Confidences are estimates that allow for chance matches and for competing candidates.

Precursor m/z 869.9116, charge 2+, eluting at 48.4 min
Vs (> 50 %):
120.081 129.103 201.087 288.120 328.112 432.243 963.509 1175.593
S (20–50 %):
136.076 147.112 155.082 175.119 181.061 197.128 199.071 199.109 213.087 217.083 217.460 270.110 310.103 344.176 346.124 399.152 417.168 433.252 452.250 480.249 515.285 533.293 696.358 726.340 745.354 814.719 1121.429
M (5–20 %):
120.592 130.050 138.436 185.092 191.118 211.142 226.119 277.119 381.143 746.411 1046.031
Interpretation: ESEAFPDGPIYTPSTK
Estimated probability: 99%
Modifications: none; Calculated mass: 1737.8097 Da; Mass error: -0.6 ppm; Precursor neutral mass: 1737.809 Da
Peak assignments: F immonium = 120.08 | y1-H2O+ = 129.10 | Y immonium = 136.08 | y1+ = 147.11 | internal GP = 155.08 | internal PS = 185.09 | b2-H2O+ = 199.07 | internal TP = 199.11 | internal EA = 201.09 | internal PI = 211.14 | internal PD = 213.09 | b2+ = 217.08 | internal PDG = 270.11 | internal SEA = 288.12 | b3-H2O+ = 328.11 | b3+ = 346.12 | b4-H2O+ = 399.15 | b4+ = 417.17 | y4+ = 432.24 | y5-H2O+ = 515.29 | y5+ = 533.29 | y6+ = 696.36 | y9+ = 963.51 | y11+ = 1175.59

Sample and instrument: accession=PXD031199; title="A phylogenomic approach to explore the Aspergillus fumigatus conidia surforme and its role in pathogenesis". Conditions of this sample: material: conidial surface peptides (trypsin shaving); medium: potato dextrose agar. Protease for the digest: trypsin. Measurements were performed with Q Exactive HF as the instrument.